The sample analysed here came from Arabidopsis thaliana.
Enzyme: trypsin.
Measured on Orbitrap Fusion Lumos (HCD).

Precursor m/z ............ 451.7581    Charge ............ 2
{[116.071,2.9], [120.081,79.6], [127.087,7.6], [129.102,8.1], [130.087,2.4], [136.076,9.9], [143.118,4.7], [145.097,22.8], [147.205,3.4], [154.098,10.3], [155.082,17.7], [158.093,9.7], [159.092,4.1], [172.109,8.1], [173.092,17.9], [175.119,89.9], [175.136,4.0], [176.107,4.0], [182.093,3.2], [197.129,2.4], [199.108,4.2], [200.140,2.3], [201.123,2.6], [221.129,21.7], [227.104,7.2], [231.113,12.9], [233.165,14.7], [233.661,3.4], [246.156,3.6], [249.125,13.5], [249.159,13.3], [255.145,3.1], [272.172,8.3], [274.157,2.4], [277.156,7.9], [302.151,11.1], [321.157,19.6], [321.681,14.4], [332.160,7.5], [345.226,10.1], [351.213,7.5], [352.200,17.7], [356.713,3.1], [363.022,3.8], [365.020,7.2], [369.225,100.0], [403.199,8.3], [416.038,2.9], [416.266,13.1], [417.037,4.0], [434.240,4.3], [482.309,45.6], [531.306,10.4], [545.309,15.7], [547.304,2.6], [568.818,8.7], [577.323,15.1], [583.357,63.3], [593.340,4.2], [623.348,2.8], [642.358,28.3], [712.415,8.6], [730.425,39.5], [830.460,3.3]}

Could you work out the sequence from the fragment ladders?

The precursor sits at m/z 451.7581 with charge 2+, so the neutral mass is 901.502 Da.

From a start of water plus a proton (19.018), the y ions read from the C-terminal end:
y1 175.119: +156.101 = R
y2 272.172: +97.053 = P
y3 369.225: +97.053 = P
y4 482.309: +113.084 = L/I
y5 583.357: +101.048 = T
y6 730.425: +147.068 = F
Beyond the last y ion, up to the whole peptide (MH+): 172.08 = a gap (could be A + T, in either order)

From these steps alone: [172.08 Da]FTLPPR. L is written for L/I.

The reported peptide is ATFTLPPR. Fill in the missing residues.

172.08: AT, 172.085 by calculation
Peptide mass: 901.502 Da (calculated).

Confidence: very strong, 99%
Fragment annotation:
* 120.08 = imm(F)
* 145.10 = a2
* 155.08 = b2-H2O
* 158.09 = y1-NH3
* 173.09 = b2
* 175.12 = y1
* 221.13 = int TF-CO
* 231.11 = int TF-H2O
* 249.13 = int TF
* 255.15 = y2-NH3
* 272.17 = y2
* 302.15 = b3-H2O
* 351.21 = y3-H2O
* 352.20 = y3-NH3
* 356.71 = y6-H2O++
* 369.23 = y3
* 403.20 = b4-H2O
* 482.31 = y4
* 583.36 = y5
* 712.42 = y6-H2O
* 730.43 = y6